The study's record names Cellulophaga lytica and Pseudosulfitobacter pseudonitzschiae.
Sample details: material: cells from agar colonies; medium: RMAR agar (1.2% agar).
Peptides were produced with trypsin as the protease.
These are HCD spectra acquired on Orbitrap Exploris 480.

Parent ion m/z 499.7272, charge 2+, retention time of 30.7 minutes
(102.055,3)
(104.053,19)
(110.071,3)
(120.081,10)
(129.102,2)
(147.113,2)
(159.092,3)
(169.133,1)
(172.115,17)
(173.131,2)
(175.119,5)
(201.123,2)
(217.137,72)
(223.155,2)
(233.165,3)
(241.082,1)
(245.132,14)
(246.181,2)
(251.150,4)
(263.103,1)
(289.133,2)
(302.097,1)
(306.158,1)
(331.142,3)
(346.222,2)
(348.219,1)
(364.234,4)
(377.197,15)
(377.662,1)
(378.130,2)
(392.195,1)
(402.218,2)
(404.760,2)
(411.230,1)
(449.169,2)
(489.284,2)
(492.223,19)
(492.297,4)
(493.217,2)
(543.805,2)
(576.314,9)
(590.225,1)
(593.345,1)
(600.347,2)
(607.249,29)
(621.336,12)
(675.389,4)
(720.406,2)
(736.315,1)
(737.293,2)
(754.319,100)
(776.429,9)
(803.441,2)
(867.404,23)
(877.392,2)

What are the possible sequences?
* MLFDDAMR 99%

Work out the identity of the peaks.
- 104.053: immonium M
- 120.081: immonium F
- 175.119: y(1)
- 217.137: a(2)
- 245.132: b(2)
- 263.103: FD internal
- 289.133: y(2)-NH3
- 302.097: DDA internal
- 306.158: y(2)
- 377.197: y(3)
- 377.662: y(6)++
- 378.130: FDD internal
- 449.169: FDDA internal
- 492.223: y(4)
- 590.225: y(5)-NH3
- 607.249: y(5)
- 737.293: y(6)-NH3
- 754.319: y(6)
- 867.404: y(7)
Probably mixed in: HLLQEVTVSGWVK [z=3] - y(1) 147.113, y(2) 246.181, b(2) 251.150, b(3) 364.234, y(4) 489.284, y(5) 576.314, b(5) 621.336, b(6) 720.406, y(7) 776.429